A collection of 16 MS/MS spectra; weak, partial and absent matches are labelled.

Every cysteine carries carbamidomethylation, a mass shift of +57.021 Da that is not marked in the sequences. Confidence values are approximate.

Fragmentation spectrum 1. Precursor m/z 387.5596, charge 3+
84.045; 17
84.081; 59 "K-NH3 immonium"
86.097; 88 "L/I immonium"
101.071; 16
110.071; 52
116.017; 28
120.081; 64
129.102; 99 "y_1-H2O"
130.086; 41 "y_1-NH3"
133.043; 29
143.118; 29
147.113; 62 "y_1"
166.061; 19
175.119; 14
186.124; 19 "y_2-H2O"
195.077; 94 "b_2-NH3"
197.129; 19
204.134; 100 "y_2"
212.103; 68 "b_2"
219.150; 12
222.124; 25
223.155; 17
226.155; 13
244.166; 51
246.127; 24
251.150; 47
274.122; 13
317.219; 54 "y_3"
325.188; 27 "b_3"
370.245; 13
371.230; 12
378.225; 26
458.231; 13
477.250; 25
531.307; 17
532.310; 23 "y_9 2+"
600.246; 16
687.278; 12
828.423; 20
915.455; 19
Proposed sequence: PNIKN[Deamidated]IYIGK
P(correct): 0.99
Modified residues: deamidation on N5
Mass error: -2.7 ppm

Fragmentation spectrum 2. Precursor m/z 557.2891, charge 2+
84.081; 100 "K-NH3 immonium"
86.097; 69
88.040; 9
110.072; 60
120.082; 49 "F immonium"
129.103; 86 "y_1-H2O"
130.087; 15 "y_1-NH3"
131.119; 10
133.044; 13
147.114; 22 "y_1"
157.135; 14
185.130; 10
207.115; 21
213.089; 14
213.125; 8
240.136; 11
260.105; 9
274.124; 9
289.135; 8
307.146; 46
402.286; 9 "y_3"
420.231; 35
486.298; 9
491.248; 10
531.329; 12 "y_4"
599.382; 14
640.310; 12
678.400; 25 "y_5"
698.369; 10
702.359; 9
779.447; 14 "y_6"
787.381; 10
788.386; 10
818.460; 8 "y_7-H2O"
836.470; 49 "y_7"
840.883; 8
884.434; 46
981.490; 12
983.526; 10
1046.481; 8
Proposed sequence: [Acetyl]-SFGTFEVRK via the M+1 peak
P(correct): 0.90
Modified residues: acetylation on the N-terminus

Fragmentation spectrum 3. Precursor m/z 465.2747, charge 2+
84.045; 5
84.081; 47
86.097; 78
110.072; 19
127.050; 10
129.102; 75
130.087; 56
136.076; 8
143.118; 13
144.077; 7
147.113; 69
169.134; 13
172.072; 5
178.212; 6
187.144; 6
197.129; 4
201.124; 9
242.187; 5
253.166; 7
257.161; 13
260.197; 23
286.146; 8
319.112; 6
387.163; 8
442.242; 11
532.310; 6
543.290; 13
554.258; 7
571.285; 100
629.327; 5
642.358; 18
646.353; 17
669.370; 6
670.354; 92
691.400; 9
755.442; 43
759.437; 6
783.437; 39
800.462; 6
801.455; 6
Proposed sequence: no peptide assigned

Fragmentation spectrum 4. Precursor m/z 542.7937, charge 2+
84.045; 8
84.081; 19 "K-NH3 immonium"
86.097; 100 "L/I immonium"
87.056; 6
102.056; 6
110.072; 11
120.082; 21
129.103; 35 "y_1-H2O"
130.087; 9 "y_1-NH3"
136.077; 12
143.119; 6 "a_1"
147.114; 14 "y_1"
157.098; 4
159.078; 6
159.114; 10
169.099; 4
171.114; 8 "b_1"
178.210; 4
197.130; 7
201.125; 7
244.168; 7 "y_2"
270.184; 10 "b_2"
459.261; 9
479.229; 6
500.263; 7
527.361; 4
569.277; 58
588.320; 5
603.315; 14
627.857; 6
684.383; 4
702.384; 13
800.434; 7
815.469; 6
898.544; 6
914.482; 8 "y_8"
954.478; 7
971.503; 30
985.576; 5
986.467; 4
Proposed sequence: [Acetyl]-KVIIDDN[Deamidated]PK
P(correct): 0.85
Alternatives: none of these 0.15
Modified residues: acetylation on the N-terminus and deamidation on N7
Mass error: -7.7 ppm

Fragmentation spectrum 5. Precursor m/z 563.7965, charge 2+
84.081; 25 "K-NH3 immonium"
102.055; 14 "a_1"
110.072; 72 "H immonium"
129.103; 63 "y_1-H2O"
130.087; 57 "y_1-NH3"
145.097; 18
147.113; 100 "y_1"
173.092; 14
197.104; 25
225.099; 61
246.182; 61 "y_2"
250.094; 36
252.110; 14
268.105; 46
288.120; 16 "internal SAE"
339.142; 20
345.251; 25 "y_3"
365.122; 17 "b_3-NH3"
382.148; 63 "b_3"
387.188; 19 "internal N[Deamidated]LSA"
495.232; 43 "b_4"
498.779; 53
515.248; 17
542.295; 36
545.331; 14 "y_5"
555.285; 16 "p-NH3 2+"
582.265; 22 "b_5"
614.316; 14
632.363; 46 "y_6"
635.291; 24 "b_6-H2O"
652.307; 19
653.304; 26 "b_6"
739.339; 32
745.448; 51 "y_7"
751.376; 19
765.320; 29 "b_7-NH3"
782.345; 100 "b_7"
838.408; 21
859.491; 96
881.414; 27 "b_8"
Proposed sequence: [Acetyl]-SHN[Deamidated]LSAEVVK
P(correct): 0.75
Alternatives: [Acetyl]-SHNLSAEVVK via the M+1 peak 0.15

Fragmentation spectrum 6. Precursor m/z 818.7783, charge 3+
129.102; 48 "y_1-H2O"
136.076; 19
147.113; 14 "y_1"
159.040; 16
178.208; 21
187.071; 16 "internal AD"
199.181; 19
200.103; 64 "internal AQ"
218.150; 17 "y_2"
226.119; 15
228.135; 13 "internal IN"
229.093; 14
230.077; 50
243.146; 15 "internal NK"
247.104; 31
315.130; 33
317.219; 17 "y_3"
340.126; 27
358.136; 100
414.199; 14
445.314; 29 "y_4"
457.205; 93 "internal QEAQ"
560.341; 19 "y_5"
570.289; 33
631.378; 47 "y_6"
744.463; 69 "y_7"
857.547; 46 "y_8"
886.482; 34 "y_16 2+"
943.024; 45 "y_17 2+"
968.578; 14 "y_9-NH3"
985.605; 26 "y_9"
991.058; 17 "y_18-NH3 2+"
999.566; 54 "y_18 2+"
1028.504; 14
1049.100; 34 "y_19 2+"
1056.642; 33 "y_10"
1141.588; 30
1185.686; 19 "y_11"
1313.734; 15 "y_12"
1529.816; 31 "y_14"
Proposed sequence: [Acetyl]-DAQ[Deamidated]VIINKSEQEAQLLADKVAK
P(correct): 0.90
Modified residues: acetylation on the N-terminus and deamidation on Q3
Mass error: +4.8 ppm

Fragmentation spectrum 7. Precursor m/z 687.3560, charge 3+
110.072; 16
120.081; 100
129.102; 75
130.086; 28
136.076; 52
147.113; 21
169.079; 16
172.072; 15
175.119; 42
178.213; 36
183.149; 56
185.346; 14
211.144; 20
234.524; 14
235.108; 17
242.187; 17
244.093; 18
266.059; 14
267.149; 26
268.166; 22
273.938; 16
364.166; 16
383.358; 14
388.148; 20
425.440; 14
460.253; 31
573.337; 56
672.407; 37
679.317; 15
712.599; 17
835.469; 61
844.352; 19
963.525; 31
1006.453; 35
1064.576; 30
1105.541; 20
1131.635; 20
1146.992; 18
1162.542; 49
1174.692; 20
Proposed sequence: unidentified

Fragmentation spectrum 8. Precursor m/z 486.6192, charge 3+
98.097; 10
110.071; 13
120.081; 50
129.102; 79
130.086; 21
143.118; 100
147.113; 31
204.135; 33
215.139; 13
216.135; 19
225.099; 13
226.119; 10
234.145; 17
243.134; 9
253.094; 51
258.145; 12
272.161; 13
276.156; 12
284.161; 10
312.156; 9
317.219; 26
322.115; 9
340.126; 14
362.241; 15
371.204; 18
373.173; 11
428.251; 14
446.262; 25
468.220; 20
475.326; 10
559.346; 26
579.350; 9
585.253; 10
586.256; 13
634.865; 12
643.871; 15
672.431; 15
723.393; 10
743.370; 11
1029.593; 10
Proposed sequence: no peptide assigned

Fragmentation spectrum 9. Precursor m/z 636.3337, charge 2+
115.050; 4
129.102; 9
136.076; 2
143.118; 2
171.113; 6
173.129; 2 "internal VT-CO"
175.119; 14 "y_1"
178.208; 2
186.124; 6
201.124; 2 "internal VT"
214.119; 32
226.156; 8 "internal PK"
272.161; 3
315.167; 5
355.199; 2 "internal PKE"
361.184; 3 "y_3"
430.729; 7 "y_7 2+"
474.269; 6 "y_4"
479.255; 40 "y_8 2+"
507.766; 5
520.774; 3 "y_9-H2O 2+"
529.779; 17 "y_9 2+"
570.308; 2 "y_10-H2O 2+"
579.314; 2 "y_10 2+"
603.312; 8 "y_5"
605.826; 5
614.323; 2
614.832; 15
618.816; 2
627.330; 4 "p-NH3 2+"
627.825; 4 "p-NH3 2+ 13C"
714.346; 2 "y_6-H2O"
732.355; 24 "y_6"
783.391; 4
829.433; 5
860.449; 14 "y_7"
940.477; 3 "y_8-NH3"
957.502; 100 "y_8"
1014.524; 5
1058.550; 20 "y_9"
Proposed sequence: [Acetyl]-AVTPKEELADR via the M+1 peak
P(correct): 0.99
Modified residues: acetylation on the N-terminus

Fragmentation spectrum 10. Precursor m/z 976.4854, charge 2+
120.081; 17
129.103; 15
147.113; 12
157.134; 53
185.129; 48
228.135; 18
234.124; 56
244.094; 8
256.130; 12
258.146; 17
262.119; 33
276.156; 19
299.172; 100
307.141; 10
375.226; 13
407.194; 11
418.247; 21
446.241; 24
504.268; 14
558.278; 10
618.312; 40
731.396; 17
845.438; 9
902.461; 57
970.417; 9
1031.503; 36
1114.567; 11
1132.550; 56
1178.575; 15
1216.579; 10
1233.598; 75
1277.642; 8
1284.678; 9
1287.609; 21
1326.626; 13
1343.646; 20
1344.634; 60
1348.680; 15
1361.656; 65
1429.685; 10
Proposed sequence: not identified

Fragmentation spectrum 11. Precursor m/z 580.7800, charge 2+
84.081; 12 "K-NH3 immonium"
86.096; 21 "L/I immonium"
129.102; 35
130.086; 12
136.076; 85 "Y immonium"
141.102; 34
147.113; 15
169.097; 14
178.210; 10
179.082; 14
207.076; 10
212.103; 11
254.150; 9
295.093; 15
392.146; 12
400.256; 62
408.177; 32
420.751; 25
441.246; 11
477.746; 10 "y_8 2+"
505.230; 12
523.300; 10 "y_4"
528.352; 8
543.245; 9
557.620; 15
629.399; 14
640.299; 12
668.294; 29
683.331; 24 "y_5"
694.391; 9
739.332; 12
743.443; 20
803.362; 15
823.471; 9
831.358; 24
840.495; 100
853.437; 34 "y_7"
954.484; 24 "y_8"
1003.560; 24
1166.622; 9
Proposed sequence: [Acetyl]-YTGLCYGKR via the M+1 peak
P(correct): 0.90
Modified residues: acetylation on the N-terminus

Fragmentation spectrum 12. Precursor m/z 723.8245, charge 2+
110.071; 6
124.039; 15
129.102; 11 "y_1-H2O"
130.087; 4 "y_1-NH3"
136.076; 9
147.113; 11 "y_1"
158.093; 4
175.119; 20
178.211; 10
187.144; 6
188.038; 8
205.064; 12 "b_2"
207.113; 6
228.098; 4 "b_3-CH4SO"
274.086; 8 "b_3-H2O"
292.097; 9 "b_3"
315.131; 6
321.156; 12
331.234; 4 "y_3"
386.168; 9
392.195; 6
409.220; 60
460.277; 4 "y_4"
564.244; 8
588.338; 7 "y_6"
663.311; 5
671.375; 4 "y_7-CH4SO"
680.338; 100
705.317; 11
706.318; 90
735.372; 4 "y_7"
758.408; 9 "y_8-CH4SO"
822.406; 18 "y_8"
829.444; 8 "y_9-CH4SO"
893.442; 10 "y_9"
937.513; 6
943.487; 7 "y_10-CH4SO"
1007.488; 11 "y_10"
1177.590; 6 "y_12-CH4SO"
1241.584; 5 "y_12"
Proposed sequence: GM[Oxidation]SFNASM[Oxidation]GAEAIK via the M+1 peak
P(correct): 0.99
Modified residues: oxidation on M2 and oxidation on M8

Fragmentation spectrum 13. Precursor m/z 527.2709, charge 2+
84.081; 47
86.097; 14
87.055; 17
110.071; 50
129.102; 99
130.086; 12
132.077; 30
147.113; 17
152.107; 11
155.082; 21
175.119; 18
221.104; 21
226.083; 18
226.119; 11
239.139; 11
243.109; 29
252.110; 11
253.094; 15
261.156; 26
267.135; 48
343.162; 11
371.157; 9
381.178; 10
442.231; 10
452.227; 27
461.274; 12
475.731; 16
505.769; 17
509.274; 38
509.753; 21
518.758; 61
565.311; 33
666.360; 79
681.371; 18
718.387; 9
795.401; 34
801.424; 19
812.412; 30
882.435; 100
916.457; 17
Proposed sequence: no peptide assigned

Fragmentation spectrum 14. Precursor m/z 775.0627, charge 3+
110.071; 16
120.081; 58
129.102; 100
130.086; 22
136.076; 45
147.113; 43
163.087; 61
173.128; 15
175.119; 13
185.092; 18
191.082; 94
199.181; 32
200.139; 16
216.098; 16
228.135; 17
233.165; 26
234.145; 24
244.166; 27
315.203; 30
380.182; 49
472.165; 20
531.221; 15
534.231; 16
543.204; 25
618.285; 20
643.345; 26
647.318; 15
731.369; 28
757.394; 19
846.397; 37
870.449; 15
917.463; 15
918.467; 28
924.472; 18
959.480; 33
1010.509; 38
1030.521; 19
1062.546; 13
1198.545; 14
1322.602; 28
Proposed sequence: unassigned

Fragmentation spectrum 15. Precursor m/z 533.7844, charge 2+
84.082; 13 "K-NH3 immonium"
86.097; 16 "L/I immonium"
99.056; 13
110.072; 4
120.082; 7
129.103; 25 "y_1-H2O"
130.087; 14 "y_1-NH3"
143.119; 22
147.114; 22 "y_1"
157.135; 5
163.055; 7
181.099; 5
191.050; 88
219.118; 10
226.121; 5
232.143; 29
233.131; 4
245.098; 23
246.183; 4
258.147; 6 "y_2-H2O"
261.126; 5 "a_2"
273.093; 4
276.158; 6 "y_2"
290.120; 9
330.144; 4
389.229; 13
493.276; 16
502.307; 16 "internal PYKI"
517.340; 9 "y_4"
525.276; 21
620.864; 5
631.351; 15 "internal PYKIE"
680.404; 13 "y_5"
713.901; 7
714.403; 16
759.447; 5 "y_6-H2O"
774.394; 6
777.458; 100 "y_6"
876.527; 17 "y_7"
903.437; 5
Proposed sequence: [Acetyl]-M[Oxidation]VPYKIEK via the M+1 peak
P(correct): 0.90
Modified residues: acetylation on the N-terminus and oxidation on M1

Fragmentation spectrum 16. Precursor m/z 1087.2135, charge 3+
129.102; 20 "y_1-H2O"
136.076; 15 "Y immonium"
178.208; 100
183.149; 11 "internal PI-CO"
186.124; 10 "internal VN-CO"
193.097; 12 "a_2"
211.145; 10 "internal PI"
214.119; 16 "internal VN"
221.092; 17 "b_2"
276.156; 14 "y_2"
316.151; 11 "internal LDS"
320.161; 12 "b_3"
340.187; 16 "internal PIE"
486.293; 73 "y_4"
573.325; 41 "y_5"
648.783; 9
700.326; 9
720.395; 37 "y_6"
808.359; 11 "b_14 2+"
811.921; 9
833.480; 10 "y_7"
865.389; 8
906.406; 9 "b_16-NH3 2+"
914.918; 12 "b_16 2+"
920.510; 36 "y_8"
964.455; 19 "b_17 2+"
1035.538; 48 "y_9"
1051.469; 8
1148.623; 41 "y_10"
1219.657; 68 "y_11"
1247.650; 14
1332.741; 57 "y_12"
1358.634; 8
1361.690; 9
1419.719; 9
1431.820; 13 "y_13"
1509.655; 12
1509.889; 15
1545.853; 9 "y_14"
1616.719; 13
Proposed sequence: GYVSSEQN[Deamidated]SKYLEEVNVIALDSIFSPIEK
P(correct): 0.85
Alternatives: GYVSSEQ[Deamidated]NSKYLEEVNVIALDSIFSPIEK 0.10; GYVSSEQNSKYLEEVN[Deamidated]VIALDSIFSPIEK 0.05
Modified residues: deamidation on N8
Mass error: +0.1 ppm

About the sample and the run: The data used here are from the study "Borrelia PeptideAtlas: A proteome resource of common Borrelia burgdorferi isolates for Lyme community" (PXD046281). Biological source: Borreliella burgdorferi.